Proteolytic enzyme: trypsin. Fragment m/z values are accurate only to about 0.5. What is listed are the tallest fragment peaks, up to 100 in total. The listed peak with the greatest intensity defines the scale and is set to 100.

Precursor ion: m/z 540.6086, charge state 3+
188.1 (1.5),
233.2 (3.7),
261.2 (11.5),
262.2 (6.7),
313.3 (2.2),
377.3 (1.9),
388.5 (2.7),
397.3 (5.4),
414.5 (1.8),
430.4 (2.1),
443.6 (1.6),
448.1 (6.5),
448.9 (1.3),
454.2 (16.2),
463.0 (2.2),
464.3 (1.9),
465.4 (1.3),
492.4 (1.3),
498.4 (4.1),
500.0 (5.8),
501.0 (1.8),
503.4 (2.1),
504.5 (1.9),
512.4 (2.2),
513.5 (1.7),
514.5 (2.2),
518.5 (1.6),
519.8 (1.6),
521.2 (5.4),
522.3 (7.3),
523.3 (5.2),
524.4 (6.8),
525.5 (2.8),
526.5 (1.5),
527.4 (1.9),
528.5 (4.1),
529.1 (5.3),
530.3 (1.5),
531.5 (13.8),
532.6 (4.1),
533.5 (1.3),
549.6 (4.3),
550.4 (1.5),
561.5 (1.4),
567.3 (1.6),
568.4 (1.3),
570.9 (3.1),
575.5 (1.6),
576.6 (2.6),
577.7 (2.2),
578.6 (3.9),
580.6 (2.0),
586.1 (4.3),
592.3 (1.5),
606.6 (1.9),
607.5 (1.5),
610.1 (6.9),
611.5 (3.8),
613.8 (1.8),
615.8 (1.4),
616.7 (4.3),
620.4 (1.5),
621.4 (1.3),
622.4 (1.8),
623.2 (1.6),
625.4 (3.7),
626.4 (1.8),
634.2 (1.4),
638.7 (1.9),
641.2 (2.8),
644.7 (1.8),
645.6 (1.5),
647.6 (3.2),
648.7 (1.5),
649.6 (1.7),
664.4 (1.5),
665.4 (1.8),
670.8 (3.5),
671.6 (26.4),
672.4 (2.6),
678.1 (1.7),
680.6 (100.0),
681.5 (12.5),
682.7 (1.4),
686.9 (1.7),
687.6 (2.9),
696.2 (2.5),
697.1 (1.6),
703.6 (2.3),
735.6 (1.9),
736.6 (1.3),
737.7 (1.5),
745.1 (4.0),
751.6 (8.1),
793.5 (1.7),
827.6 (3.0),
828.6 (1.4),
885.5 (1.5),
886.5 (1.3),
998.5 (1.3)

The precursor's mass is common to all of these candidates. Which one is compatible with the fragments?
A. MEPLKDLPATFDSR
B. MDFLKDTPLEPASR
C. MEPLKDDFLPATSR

A, peptide MEPLKDLPATFDSR.

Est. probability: 99%
Matched peaks: 233.2 = a2, 261.2 = b2, 397.3 = y7++, 463.0 = b8++, 498.4 = b9++, 524.4 = y4, 525.5 = y4 13C, 625.4 = y5, 626.4 = y5 13C, 671.6 = y12-H2O++ or b12-NH3++, 680.6 = y12++, 745.1 = y13++, 827.6 = b7, 828.6 = b7 13C